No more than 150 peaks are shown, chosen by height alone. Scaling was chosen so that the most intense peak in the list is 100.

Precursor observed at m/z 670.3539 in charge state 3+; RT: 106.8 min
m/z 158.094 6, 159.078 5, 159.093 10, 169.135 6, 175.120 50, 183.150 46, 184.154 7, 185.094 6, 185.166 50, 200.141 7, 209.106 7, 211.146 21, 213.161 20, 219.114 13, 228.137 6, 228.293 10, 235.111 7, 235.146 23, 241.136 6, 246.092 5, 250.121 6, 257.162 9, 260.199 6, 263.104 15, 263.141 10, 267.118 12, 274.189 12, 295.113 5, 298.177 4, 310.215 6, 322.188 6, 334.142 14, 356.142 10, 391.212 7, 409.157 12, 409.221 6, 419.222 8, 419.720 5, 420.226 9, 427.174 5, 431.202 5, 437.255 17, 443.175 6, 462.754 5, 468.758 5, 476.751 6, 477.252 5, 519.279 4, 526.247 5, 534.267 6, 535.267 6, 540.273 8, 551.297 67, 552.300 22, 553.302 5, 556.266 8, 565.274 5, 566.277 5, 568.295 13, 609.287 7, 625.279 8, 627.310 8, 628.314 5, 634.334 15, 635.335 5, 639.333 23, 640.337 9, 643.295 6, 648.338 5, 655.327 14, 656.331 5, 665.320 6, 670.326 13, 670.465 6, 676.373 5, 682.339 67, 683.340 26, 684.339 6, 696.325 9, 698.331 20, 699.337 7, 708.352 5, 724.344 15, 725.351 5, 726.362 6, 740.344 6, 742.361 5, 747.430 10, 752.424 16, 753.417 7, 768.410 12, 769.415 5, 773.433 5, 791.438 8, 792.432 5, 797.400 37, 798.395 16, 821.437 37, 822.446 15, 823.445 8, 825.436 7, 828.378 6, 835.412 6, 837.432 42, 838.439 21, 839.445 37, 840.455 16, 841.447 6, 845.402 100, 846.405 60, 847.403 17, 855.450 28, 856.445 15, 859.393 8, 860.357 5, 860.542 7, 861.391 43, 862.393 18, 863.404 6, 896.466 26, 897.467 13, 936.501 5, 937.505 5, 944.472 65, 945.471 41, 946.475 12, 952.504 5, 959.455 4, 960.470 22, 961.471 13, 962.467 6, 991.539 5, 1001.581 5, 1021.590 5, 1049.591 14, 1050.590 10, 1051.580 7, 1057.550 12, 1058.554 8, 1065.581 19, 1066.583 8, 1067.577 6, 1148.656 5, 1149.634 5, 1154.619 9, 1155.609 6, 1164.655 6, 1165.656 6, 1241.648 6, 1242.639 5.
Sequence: IVSM[Oxidation]HALSPIVYMNYVR 99%
Modifications: oxidation on M4 | Molecular formula: C91H145N23O24S2 | Matched intensity: 56% | From protein: Egg-specific protein (693022, Q17219) | Residues: 348-364 | Organism: Bombyx mori | Precursor neutral mass: 2008.040 Da | Order not fixed by the main ion series: I1-V2, S3-A6
Interpreted peaks:
m/z 175.12: y1 +R
m/z 274.19: y2 +V
m/z 437.26: y3 +Y
m/z 551.30: y4 +N
m/z 682.34: y5 +M
m/z 845.40: y6 +Y
m/z 944.47: y7 +V
m/z 1057.55: y8 +I
m/z 1154.62: y9 +P
m/z 1241.65: y10 +S
m/z 213.16: b2 +IV
m/z 655.33: b6
m/z 768.41: b7 +L
m/z 855.45: b8 +S
m/z 952.50: b9 +P
m/z 476.75: b9 2+
m/z 1065.58: b10 +I
m/z 1164.66: b11 +V
m/z 158.09: y1-NH3
m/z 257.16: y2-NH3
m/z 420.23: y3-NH3
m/z 534.27: y4-NH3
m/z 665.32: y5-NH3
m/z 828.38: y6-NH3
m/z 837.43: b8-H2O
m/z 419.22: b8-H2O 2+
m/z 1001.58: b10-CH4SO
m/z 185.17: a2
m/z 183.15: int. PI-CO
m/z 185.09: int. SP
m/z 209.11: int. HA
m/z 211.15: int. PI
m/z 235.15: int. VY-CO
m/z 246.09: int. MN
m/z 263.14: int. VY
m/z 267.12: int. YM-CO
m/z 295.11: int. YM
m/z 298.18: int. LSP
m/z 310.22: int. PIV
m/z 322.19: int. HAL
m/z 356.14: int. M[Oxidation]HA
m/z 409.16: int. YMN
m/z 409.22: int. HALS
m/z 443.18: int. SM[Oxidation]HA
m/z 184.15: int. PI-CO iso1
m/z 419.72: b8-H2O 2+ iso1
m/z 477.25: b9 2+ iso1
m/z 552.30: y4 iso1
m/z 553.30: y4 iso2
m/z 656.33: b6 iso1
m/z 683.34: y5 iso1
m/z 684.34: y5 iso2
m/z 769.42: b7 iso1
m/z 838.44: b8-H2O iso1
m/z 846.41: y6 iso1
m/z 847.40: y6 iso2
m/z 945.47: y7 iso1
m/z 946.48: y7 iso2
m/z 1058.55: y8 iso1
m/z 1066.58: b10 iso1
m/z 1067.58: b10 iso2
m/z 1165.66: b11 iso1

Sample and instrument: The specimen is from Bombyx mori. Conditions of this sample: material: whole animal; time: egg, freshly laid (white); stage: egg. Digest: trypsin. Run on Orbitrap Exploris 480, fragmented with HCD.